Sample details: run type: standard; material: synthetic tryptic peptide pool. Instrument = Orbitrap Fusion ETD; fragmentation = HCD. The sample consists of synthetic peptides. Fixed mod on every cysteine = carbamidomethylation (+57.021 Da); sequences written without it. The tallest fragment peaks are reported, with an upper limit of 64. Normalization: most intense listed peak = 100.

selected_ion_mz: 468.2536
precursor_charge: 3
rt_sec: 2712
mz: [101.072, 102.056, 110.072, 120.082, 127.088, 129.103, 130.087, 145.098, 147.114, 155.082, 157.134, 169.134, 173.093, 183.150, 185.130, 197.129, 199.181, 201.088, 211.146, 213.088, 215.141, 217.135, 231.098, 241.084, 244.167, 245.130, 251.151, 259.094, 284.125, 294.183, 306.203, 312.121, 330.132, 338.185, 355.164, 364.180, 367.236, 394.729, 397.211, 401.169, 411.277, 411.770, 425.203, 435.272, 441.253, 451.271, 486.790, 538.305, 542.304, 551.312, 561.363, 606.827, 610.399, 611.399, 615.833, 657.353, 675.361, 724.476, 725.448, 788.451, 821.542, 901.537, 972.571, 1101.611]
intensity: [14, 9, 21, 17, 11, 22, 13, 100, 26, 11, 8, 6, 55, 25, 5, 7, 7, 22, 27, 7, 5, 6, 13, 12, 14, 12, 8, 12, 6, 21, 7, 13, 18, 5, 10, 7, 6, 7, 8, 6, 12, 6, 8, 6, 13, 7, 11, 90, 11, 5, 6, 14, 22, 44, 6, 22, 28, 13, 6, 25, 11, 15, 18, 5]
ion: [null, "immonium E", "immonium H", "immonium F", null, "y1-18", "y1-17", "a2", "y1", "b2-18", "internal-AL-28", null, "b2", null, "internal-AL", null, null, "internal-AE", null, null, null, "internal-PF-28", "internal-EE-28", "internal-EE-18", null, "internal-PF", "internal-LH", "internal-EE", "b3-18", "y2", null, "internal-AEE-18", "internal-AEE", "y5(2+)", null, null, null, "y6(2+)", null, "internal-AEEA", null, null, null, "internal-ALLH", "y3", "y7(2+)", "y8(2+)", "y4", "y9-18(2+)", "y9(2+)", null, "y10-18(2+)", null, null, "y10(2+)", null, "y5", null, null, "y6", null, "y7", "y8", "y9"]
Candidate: TAEEALLHPFFK (secure, 99%)
PTMs: none
Error: +6.9 ppm
Share of listed intensity explained: 69%
Cleavages seen: 10 of 11
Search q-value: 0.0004
Neutral mass: 1401.739 Da
Specificity: one end was not made by the enzyme